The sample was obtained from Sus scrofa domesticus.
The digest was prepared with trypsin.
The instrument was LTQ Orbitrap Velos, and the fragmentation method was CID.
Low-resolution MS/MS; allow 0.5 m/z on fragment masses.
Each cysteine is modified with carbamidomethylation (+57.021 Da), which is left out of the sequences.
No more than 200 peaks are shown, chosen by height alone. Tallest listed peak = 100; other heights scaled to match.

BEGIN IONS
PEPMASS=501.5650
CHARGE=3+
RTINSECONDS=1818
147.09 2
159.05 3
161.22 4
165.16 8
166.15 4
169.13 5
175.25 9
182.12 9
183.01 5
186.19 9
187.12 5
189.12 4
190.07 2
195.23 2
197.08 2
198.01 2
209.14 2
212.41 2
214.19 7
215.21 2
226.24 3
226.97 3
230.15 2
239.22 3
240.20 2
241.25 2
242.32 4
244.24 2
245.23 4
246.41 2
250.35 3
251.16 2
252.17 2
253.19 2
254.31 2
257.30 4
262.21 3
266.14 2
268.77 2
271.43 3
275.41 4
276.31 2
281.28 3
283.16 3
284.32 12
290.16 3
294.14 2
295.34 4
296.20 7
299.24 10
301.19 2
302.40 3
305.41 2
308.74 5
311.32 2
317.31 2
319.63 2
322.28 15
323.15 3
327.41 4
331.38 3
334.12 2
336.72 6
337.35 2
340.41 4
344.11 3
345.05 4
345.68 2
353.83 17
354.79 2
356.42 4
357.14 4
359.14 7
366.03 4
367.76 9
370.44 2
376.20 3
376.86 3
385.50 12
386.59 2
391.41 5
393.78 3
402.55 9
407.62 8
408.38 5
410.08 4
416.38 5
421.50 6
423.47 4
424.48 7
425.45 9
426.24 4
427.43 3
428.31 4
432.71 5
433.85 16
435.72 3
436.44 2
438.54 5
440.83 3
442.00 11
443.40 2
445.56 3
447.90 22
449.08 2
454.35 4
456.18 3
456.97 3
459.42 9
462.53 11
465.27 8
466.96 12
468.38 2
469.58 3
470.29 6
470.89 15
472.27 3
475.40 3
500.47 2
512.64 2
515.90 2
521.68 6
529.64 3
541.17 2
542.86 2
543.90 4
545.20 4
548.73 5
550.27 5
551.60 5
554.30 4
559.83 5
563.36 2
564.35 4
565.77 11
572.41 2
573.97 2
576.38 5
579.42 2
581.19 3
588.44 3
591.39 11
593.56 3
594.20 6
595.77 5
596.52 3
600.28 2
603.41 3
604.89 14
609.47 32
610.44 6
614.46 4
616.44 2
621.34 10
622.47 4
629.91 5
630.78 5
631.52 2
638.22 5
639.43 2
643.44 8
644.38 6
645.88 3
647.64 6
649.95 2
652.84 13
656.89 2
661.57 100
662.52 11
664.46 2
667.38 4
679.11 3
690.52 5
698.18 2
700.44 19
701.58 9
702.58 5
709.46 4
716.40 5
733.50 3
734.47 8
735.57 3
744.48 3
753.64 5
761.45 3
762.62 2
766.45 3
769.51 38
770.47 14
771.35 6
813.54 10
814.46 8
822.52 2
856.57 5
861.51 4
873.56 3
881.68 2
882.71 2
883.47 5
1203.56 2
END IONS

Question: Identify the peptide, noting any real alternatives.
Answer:
1. CKATCLCEGKIY (prob. 99%)

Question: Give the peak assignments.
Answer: 182.12 = y1 | 295.34 = y2 | 609.47 = y5 | 769.51 = y6 | 385.50 = y6^2 | 442.00 = y7^2 | 621.34 = b5 | 734.47 = b6 | 367.76 = b6^2 | 447.90 = b7^2 | 604.89 = b10^2 | 661.57 = b11^2 | 591.39 = y5-18 | 610.44 = y5 M+1 | 622.47 = b5 M+1 | 735.57 = b6 M+1 | 770.47 = y6 M+1

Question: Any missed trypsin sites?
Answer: Uncut after K2 and K10; total 2.

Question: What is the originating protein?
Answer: Cysteine-rich secretory protein 2 (CRISP2, F1RPZ6), residues 233 to 244; number of other genes with the same peptide: 1.